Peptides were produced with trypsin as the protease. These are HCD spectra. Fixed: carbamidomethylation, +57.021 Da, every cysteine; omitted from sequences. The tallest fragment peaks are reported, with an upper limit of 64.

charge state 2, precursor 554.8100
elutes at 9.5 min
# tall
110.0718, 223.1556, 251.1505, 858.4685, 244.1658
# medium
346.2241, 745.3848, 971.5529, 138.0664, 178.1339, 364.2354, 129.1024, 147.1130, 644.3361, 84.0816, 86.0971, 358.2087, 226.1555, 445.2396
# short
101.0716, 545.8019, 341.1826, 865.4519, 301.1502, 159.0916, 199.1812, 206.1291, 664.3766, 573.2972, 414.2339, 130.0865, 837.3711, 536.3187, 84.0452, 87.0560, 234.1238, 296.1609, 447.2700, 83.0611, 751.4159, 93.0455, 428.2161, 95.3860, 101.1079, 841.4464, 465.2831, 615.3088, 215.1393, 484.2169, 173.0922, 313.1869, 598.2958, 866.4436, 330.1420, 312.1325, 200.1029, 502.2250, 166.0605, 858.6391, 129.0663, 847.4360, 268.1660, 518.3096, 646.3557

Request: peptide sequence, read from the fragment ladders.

Charge 2+ and m/z 554.8100 put the neutral mass of the precursor at 1107.605 Da.

From a start of water plus a proton (19.018), the y ions read from the C-terminal end:
y1 147.1130: +128.0952 = K
y2 244.1658: +97.0528 = P
y3 358.2087: +114.0429 = N
y4 445.2396: +87.0309 = S
y5 573.2972: +128.0576 = Q
y6 644.3361: +71.0389 = A
y7 745.3848: +101.0487 = T
y8 858.4685: +113.0837 = L/I
y9 971.5529: +113.0844 = L/I
Last y ion to whole peptide (MH+): 137.06 = H

The b-ion series, read from the N-terminus, with a start of 1.007 (one proton):
b2 251.1505: +250.1432 = a mass that would fit H + L/I
b3 364.2354: +113.0849 = L/I
b4 465.2831: +101.0477 = T
b5 536.3187: +71.0356 = A
b6 664.3766: +128.0579 = Q
b7 751.4159: +87.0393 = S
b8 865.4519: +114.0360 = N
The whole peptide (MH+ - H2O) lies 225.15 above the last b ion, matching a mass that would fit K + P

We match the spectrum to HLITAQSNPK, calculated mass 1107.604 Da. These steps cannot tell L from I.

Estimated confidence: near certain, 99%
Interpreted peaks: 84.0452 imm(Q-NH3) | 84.0816 imm(K-NH3) | 86.0971 imm(L/I) | 87.0560 imm(N) | 101.0716 imm(Q) | 101.1079 imm(K) | 110.0718 imm(H) | 129.1024 y1-H2O | 130.0865 y1-NH3 | 147.1130 y1 | 173.0922 int. TA | 200.1029 int. AQ | 215.1393 int. IT | 223.1556 a2 | 226.1555 y2-H2O | 244.1658 y2 | 251.1505 b2 | 301.1502 int. TAQ | 312.1325 int. QSN-H2O | 330.1420 int. QSN | 341.1826 y3-NH3 | 346.2241 b3-H2O | 358.2087 y3 | 364.2354 b3 | 414.2339 int. ITAQ | 428.2161 y4-NH3 | 445.2396 y4 | 447.2700 b4-H2O | 465.2831 b4 | 518.3096 b5-H2O | 536.3187 b5 | 545.8019 p-H2O 2+ | 573.2972 y5 | 644.3361 y6 | 664.3766 b6 | 745.3848 y7 | 751.4159 b7 | 841.4464 y8-NH3 | 847.4360 b8-H2O | 858.4685 y8 | 865.4519 b8 | 971.5529 y9